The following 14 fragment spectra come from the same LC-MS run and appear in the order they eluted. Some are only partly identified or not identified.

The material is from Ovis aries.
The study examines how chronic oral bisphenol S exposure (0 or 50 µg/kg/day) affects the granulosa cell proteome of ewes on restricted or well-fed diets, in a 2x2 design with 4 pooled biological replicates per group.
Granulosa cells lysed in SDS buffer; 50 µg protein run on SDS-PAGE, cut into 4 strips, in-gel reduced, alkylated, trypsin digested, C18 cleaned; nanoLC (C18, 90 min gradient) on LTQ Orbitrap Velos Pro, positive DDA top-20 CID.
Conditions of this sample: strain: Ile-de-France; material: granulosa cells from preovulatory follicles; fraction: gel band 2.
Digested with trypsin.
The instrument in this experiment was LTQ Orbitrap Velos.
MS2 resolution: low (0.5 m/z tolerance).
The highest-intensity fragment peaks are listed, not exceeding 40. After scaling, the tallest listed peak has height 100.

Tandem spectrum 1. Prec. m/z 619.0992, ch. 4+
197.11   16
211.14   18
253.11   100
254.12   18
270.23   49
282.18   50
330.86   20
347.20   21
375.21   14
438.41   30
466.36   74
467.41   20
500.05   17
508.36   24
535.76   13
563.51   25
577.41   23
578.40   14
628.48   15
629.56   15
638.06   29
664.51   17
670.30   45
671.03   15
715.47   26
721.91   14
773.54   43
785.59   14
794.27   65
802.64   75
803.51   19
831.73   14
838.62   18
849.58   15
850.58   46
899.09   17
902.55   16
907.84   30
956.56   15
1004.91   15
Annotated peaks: 802.64 y15^2+, 466.36 b4, 282.18 b5^2+, 270.23 b2, 670.30 y19^3+, 773.54 y7, 907.84 y17^2+, 715.47 b14-H2O^2+, 563.51 b5, 577.41 y5, 347.20 y3, 330.86 b6^2+, 467.41 b4 isotope, 1004.91 y19^2+
Peptide call: LRPVPPPISGGGYRPRPVTETAR [high]
Modified residues: none
Monoisotopic mass: 2472.3714 Da
Error: -1.5 ppm
Stretches of unproven order: L1-R2, P3-V4, P7-I8, S9-R16, P17-V18, T19-E20, T21-R23

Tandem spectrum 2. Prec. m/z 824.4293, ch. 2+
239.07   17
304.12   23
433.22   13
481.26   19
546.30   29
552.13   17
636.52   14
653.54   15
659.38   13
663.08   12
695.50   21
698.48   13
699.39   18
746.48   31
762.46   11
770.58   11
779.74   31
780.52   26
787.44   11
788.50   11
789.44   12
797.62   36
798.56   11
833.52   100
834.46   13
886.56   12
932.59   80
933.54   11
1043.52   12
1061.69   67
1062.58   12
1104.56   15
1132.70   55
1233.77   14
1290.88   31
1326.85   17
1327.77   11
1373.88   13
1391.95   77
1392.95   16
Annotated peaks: 833.52 y7, 932.59 y8, 1391.95 y13, 1061.69 y9, 1132.70 y10, 797.62 b8-H2O, 746.48 y6, 1290.88 y12, 546.30 y4, 304.12 y2, 699.39 b7-NH3, 552.13 b11^2+, 1326.85 b13-H2O, 239.07 b2-H2O, 1392.95 y13 isotope, 1233.77 y11, 659.38 y5, 433.22 y3, 698.48 b7-H2O, 834.46 y7 isotope, 1062.58 y9 isotope, 1043.52 y9-H2O, 933.54 y8 isotope
Peptide call: QKTGTAEVSSILEER [very high]
Modified residues: none
Monoisotopic mass: 1646.8475 Da
Error: -2.1 ppm
Stretches of unproven order: Q1-K2, E14-R15

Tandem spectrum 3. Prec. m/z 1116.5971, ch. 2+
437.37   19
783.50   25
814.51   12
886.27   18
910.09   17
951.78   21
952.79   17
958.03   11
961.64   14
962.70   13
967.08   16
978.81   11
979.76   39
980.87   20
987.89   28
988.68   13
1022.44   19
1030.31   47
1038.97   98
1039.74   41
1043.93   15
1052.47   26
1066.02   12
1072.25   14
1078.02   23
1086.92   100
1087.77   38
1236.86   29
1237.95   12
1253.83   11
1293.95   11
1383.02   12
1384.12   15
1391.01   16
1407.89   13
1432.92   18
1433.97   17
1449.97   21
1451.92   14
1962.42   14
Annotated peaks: 979.76 b9, 1236.86 y12-NH3, 987.89 y19^2+, 1052.47 y20^2+, 783.50 b7, 951.78 a9, 1449.97 y14, 980.87 b9 isotope, 1432.92 y14-NH3, 1433.97 y14-NH3 isotope, 1384.12 b13, 961.64 b9-H2O, 1237.95 y12-NH3 isotope, 978.81 y19-H2O^2+, 1253.83 y12
Peptide call: EEAPSLRPVPPPISGGGYRPR [high]
Modified residues: none
Monoisotopic mass: 2231.1811 Da
Error: -0.7 ppm
Stretches of unproven order: A3-R7, P8-V9, P10-I13, S14-R21

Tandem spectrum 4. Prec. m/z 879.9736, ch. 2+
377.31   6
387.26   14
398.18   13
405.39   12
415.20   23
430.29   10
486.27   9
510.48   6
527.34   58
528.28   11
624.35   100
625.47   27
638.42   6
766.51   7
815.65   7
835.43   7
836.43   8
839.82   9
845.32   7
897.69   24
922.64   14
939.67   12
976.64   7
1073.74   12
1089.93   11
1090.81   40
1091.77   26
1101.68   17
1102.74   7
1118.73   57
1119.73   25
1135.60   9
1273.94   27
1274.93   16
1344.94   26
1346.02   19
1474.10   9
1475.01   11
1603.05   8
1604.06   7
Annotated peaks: 624.35 y7, 527.34 y6, 1118.73 b10-NH3, 625.47 y7 isotope, 1273.94 y13, 1344.94 y14, 1119.73 b10-NH3 isotope, 415.20 b3, 1346.02 y14 isotope, 1274.93 y13 isotope, 387.26 a3, 922.64 b8-NH3, 398.18 b3-NH3, 939.67 b8, 1089.93 y11, 528.28 y6 isotope, 430.29 y5, 1474.10 y15, 1135.60 b10, 486.27 b4, 1603.05 y16, 976.64 y10, 766.51 b7-NH3, 1604.06 y16 isotope
Peptide call: REEAPSLRPVPPPISGG [very high]
Modified residues: none
Monoisotopic mass: 1757.9424 Da
Error: -5.6 ppm
Stretches of unproven order: P5-S6, P9-V10, P13-G17

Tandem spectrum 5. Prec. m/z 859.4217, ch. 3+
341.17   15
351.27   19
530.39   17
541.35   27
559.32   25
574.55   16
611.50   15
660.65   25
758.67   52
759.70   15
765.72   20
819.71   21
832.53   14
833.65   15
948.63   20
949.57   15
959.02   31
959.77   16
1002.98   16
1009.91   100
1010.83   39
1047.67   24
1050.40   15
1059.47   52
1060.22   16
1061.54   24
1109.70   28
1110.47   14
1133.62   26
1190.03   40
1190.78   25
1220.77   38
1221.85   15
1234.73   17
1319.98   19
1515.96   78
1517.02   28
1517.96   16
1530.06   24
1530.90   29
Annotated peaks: 1009.91 y17^2+, 1515.96 y13, 758.67 y13^2+, 1059.47 y18^2+, 1190.03 y20^2+, 1220.77 y10, 959.02 y16^2+, 1517.02 y13 isotope, 1109.70 y19^2+, 541.35 b5-H2O, 1133.62 y9, 559.32 b5, 660.65 y11^2+ or b6, 1061.54 b9, 819.71 y6, 948.63 y7 or b8, 1319.98 y11, 530.39 y4, 341.17 b3-H2O, 1221.85 y10 isotope, 1050.40 y18-H2O^2+
Peptide call: TPC[Carbamidomethyl]TVTC[Propionamide]NIPVVSGKEC[Carbamidomethyl]EEIIR [moderate]

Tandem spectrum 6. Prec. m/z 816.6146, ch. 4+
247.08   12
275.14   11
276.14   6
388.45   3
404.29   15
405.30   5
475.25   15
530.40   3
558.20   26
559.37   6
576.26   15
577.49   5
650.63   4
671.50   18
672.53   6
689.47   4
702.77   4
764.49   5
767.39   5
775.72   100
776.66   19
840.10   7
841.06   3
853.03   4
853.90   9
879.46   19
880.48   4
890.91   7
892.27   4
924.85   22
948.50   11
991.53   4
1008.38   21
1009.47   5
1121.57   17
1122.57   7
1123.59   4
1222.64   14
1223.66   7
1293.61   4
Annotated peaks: 775.72 y13^2+, 924.85 y23^3+, 475.25 b4-H2O, 576.26 b5-H2O, 404.29 b3-H2O, 247.08 b4^2+, 948.50 y24^3+, 275.14 b2-H2O, 890.91 y22^3+, 405.30 b3-H2O isotope, 388.45 y3
Peptide call: EYEATLEDC[Carbamidomethyl]C[Carbamidomethyl]AKEDPHAC[Carbamidomethyl]YATVFDKLK [high]
Modified residues: carbamidomethylation on C9, carbamidomethylation on C10 and carbamidomethylation on C18
Monoisotopic mass: 3262.4257 Da
Error: +1.1 ppm
Stretches of unproven order: E1-E3, L6-D14, P15-D24, K25-K27

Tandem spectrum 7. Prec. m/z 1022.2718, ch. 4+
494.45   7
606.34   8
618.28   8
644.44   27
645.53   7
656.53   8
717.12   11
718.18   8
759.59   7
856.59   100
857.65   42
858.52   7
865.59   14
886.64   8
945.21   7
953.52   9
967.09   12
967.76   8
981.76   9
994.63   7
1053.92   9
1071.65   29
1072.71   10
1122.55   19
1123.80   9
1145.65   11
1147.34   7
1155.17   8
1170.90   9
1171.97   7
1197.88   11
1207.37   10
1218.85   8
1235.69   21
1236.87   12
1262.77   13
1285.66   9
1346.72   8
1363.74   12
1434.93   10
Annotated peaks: 856.59 y8, 857.65 y8 isotope, 1071.65 y10, 644.44 y6, 1235.69 b10, 1122.55 b9, 865.59 b7, 1236.87 b10 isotope, 967.09 b16^2+, 1363.74 b11, 717.12 y13^2+, 1434.93 b12, 1072.71 y10 isotope, 1285.66 y12, 1170.90 y11, 606.34 b5-NH3, 618.28 b10^2+, 1155.17 y30^3+, 1346.72 b11-NH3, 759.59 y7, 1171.97 y11 isotope, 645.53 y6 isotope, 494.45 b4
Peptide call: KLHDEEIQELQAQIQEQHVQIDM[Oxidation]DVSKPDLTAALR selected as M+1 [moderate]

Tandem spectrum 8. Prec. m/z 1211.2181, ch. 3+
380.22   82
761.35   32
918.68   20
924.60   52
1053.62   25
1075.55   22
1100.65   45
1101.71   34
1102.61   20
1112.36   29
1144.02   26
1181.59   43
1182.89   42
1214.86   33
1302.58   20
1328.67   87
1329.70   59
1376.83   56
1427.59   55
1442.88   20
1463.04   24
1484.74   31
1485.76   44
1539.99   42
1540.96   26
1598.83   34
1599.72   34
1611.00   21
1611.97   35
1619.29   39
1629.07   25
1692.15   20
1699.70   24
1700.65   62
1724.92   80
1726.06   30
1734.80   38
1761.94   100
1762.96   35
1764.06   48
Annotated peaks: 1761.94 y14, 1328.67 y10, 1724.92 b14-H2O, 1329.70 y10 isotope, 1376.83 b11-H2O, 1427.59 y11 or y23^2+, 924.60 y7, 1100.65 b9-H2O, 1181.59 y9, 1762.96 y14 isotope, 1101.71 b9-H2O isotope, 1598.83 y13, 1599.72 y13 isotope, 1484.74 y12, 1726.06 b14-H2O isotope, 1144.02 b19-H2O^2+ or b19-NH3^2+, 1629.07 b13, 1053.62 y8, 1699.70 y27^2+, 1463.04 y24^2+, 1611.00 b13-H2O
Peptide call: HPYFYAPELLYYANKYNGVFQEC[Carbamidomethyl]C[Propionamide]QAEDK [very low]

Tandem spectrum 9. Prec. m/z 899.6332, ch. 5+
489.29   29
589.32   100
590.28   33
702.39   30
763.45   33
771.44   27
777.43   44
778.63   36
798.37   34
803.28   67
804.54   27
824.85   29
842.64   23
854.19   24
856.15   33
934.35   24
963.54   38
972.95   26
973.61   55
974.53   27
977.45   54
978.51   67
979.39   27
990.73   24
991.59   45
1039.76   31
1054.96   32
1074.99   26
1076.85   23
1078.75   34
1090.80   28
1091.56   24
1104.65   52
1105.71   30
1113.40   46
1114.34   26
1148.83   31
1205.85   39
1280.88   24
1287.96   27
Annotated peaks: none
Peptide call: not identified

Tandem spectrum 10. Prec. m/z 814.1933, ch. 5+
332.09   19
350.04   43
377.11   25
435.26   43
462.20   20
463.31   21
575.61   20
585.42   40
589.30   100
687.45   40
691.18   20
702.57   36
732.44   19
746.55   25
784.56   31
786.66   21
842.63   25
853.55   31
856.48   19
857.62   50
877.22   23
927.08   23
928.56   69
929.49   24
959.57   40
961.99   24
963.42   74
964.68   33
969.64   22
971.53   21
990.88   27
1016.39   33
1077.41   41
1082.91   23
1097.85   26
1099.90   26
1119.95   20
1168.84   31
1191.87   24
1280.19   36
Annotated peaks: 589.30 y5, 963.42 y8, 928.56 y23^3+, 350.04 b3, 959.57 b24^3+, 702.57 y6, 853.55 y21^3+, 1168.84 y29^3+, 990.88 b17-H2O^2+ or b17-NH3^2+, 1099.90 y18^2+, 377.11 y3, 463.31 b4, 971.53 y16^2+, 332.09 b3-H2O
Peptide call: FSDLTLDETYVPKPFDEKFFTFHADIC[Carbamidomethyl]TLPDTEK [high]
Modified residues: carbamidomethylation on C27
Monoisotopic mass: 4065.9234 Da
Error: +1.6 ppm
Stretches of unproven order: F1-D3, L6-V11, P12-K13, P14-D16, E17-K18, F19-A24, D25-I26, C27-T28, P30-D31, T32-K34

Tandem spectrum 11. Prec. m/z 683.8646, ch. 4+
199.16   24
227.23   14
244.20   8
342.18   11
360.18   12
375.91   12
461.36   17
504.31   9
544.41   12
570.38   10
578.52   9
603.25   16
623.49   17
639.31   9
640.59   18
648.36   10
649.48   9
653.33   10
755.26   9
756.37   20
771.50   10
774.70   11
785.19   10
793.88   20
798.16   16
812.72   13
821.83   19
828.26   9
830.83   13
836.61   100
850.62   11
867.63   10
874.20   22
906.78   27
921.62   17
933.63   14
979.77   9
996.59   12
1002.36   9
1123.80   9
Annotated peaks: 906.78 b15^2+, 199.16 a2, 874.20 y22^3+, 756.37 y13^2+ or y7-H2O, 921.62 y8, 461.36 y8^2+ or a4, 798.16 y20^3+, 933.63 y16^2+, 227.23 b2, 812.72 y14^2+, 544.41 y5, 850.62 b7-NH3, 774.70 y7, 342.18 b3, 867.63 b7, 1002.36 y17^2+, 244.20 y2
Peptide call: LLDFIKHNQLPLVIEFTEQTAPK with a calcium ion in place of two protons (+37.947 Da); the site is not settled [high]

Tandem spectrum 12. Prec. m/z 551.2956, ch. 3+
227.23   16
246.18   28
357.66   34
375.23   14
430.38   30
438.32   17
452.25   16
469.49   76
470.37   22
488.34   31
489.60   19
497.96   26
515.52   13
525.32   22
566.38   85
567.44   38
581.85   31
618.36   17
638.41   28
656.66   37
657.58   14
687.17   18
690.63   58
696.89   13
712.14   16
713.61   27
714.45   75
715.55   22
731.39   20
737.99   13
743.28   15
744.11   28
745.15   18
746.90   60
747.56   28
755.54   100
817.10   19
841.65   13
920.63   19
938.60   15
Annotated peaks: 755.54 y13^2+, 714.45 y6, 357.66 y6^2+, 581.85 y10^2+, 488.34 y4, 246.18 y2, 638.41 y11^2+, 525.32 y9^2+, 715.55 y6 isotope, 489.60 y8^2+, 712.14 y12^2+, 938.60 b9, 375.23 y3
Peptide call: AASFLLALEPELEAR plus a sodium ion in place of a proton (+21.982 Da), site not determined [high]

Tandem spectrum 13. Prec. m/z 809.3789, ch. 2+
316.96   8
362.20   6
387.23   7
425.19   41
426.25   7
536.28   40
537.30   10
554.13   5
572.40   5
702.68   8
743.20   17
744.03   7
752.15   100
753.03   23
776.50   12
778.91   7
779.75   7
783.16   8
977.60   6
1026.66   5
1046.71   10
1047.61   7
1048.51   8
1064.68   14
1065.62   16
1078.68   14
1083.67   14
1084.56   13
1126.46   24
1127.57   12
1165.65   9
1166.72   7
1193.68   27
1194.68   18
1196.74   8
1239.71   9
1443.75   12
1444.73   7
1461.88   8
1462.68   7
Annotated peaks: none
Peptide call: no peptide assigned

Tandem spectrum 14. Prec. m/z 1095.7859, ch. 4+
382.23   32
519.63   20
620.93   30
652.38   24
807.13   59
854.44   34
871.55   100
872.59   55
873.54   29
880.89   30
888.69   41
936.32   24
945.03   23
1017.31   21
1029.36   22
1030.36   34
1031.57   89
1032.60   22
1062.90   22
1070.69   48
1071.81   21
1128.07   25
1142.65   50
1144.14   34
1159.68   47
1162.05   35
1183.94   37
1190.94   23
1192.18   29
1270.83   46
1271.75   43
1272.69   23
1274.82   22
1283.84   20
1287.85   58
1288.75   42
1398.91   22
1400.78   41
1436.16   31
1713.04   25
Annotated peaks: 871.55 y7, 1031.57 y8, 807.13 b14^2+, 1287.85 y10, 872.59 y7 isotope, 1142.65 y29^3+ or y9-NH3, 1070.69 b9, 1159.68 y9, 1288.75 y10 isotope, 1400.78 y11, 1162.05 y19^2+, 620.93 b11^2+, 880.89 b15^2+, 1192.18 b21^2+, 1713.04 y29^2+, 1029.36 b18^2+, 1032.60 y8 isotope, 1071.81 b9 isotope
Peptide call: SEIAHRFNDLGEENFQGLVLIAFSQYLQQC[Carbamidomethyl]PFDEHVK selected as M+1 [low]; SEIAHRFNDLGEEN[Deamidated]FQGLVLIAFSQYLQQC[Carbamidomethyl]PFDEHVK [very low]
Either deamidation, or the instrument picked a heavier isotope.